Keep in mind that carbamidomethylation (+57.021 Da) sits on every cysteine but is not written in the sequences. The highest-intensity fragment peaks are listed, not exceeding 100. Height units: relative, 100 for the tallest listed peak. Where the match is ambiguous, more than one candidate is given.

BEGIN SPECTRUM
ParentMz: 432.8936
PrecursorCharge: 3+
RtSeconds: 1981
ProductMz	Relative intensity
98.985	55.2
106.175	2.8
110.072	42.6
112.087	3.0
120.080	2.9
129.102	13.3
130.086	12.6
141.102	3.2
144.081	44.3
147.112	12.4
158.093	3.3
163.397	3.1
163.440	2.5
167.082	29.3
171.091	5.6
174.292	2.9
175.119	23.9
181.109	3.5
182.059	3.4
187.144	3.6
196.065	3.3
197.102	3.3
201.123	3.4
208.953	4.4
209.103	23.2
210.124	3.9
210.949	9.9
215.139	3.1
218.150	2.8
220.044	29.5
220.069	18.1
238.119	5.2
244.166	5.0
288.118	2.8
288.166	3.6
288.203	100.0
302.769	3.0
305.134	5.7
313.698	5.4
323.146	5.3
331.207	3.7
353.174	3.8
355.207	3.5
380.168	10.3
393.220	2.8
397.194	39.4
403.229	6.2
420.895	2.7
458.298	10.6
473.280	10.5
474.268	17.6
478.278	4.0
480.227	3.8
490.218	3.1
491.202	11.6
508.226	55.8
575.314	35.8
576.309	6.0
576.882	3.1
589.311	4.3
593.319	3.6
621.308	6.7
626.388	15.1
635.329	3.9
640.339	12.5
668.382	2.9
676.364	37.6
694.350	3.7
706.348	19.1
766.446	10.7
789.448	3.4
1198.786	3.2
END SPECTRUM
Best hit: HANGQITTADLR
P(correct): 0.99
Mods: none
Molecular formula: C53H89N19O19
Calculated monoisotopic mass: 1295.6582 Da
From protein: Succinate dehydrogenase [ubiquinone] flavoprotein subunit, mitochondrial (SdhA, Q94523)
Measured neutral mass: 1295.659 Da
Assigned peaks:
imm(H): 110.07
imm(R-NH3): 112.09
y(1)-NH3: 158.09
y(1): 175.12
a(2): 181.11
internal IT-CO: 187.14
b(2): 209.10
internal IT: 215.14
internal TAD: 288.12
y(2): 288.20
b(3)-H2O: 305.13
b(3): 323.15
b(7)-NH3++: 353.17
b(4): 380.17
y(3): 403.23
y(4): 474.27
b(5)-H2O: 490.22
b(5)-NH3: 491.20
b(5): 508.23
y(5): 575.31
a(6): 593.32
b(6): 621.31
y(6): 676.36
y(7): 789.45

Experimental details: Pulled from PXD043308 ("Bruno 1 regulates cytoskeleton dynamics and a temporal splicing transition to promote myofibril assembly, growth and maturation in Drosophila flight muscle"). The specimen is from Drosophila melanogaster. Sample details: material: flight muscle. The sample was digested using trypsin. Recorded with HCD fragmentation (instrument: Q Exactive HF).